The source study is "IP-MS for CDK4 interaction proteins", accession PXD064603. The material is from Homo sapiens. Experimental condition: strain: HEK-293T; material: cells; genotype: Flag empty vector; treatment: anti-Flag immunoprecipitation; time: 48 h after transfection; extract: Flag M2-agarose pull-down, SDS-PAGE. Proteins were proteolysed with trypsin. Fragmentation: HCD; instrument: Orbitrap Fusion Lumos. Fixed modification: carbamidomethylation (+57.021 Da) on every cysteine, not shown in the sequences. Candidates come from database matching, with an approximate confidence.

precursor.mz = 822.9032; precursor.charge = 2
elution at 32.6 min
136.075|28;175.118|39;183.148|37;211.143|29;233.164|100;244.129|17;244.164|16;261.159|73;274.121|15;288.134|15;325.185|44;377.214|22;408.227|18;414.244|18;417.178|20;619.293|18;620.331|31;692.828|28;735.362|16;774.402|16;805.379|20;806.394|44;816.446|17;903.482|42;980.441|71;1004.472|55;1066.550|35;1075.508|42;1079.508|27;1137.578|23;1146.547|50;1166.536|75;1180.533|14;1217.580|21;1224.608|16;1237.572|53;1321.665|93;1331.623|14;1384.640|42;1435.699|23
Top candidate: no confident match
Precursor neutral mass: 1643.792 Da